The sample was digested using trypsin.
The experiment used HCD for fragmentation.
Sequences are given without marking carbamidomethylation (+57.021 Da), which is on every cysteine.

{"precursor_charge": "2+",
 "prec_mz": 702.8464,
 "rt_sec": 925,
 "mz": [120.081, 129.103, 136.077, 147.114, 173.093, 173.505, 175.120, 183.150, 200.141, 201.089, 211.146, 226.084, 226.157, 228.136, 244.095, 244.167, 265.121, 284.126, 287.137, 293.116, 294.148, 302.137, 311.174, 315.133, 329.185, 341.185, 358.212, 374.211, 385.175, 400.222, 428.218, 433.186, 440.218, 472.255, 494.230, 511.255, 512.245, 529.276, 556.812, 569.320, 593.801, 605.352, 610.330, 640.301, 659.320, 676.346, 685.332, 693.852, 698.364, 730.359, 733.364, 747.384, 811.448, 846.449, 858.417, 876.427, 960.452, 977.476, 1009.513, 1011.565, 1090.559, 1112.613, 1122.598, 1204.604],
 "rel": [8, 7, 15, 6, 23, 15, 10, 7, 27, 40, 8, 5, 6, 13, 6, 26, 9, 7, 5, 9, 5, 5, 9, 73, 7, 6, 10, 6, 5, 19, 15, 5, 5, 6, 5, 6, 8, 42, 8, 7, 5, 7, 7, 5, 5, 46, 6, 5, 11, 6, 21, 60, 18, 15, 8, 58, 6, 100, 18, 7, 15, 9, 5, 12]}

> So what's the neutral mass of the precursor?
Neutral mass = 2 × (m/z − 1.00728) = 1403.678 Da.

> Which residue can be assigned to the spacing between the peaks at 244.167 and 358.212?
Taking the difference yields 114.045, in agreement with asparagine (N), residue mass 114.043.

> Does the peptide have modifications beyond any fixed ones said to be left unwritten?
Modifications to report: none.

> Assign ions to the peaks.
147.11 -> y1+ +K, 244.17 -> y2+ +P, 358.21 -> y3+ +N, 472.26 -> y4+ +N, 529.28 -> y5+ +G, 676.35 -> y6+ +F, 747.38 -> y7+ +A, 876.43 -> y8+ +E, 977.48 -> y9+ +T, 1090.56 -> y10+ +L, 1204.60 -> y11+ +N, 201.09 -> b2+ +AE, 315.13 -> b3+ +N, 428.22 -> b4+ +L, 129.10 -> y1-H2O+, 226.16 -> y2-H2O+, 341.19 -> y3-NH3+, 659.32 -> y6-NH3+, 730.36 -> y7-NH3+, 858.42 -> y8-H2O+, 960.45 -> y9-NH3+, 593.80 -> y11-H2O++, 511.26 -> b5-H2O+, 640.30 -> b6-H2O+, 173.09 -> a2+, 287.14 -> a3+, 400.22 -> a4+, 200.14 -> NL-CO internal, 226.08 -> EN-H2O internal, 228.14 -> NL internal, 244.10 -> EN internal, 284.13 -> TEA-H2O internal, 302.14 -> TEA internal, 311.17 -> NLT-H2O internal, 329.19 -> NLT internal, 433.19 -> FGNN internal, 120.08 -> immonium F

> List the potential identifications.
AENLTEAFGNNPK
Estimated confidence: 0.99